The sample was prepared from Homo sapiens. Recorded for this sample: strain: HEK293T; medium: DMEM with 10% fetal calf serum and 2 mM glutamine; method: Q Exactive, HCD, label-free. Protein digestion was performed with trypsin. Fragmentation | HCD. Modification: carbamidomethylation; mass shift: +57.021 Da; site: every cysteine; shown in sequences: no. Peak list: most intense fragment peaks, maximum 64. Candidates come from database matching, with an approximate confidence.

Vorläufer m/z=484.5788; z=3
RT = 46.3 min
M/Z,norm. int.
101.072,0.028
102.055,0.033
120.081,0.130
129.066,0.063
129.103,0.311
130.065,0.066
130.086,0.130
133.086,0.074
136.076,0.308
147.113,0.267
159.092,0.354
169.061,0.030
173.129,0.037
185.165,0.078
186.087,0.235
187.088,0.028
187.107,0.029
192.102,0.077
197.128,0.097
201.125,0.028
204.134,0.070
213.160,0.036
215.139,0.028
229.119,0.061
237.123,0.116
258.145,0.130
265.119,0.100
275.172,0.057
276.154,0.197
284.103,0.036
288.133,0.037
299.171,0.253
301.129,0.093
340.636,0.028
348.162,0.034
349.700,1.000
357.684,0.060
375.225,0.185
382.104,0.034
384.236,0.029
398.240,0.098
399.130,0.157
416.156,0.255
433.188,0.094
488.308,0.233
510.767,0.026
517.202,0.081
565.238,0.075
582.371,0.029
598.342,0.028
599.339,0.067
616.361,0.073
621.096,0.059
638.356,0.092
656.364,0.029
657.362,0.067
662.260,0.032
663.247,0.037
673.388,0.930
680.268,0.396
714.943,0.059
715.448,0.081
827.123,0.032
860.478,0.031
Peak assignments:
  147.11 y1
  276.15 y2
  375.23 y3
  488.31 y4
  616.36 y5
  673.39 y6
  265.12 b2
  565.24 b4
  680.27 b5
  129.10 y1-H2O
  130.09 y1-NH3
  258.15 y2-H2O
  599.34 y5-NH3
  656.36 y6-NH3
  433.19 b3-H2O
  662.26 b5-H2O
  663.25 b5-NH3
  237.12 a2
  185.17 internal-LV-CO
  186.09 internal-GQ
  201.13 internal-VE-CO
  213.16 internal-LV
  229.12 internal-VE
  288.13 internal-TW
  299.17 internal-GQL
  301.13 internal-WN
  398.24 internal-VGQL
  416.16 internal-WND
  517.20 internal-TWND
  101.07 imm Q
  102.06 imm E
  136.08 imm Y
  159.09 imm W
  187.09 internal-GQ 13C
Peptide candidates: {"YTWNDVGQLVEK": "99%"}
Mods: none
Formula: C66H98N16O21
Theoretical neutral mass: 1450.7092 Da
Precursor error: +3.7 ppm
Bond coverage: 9 of 11
Taxon: Homo sapiens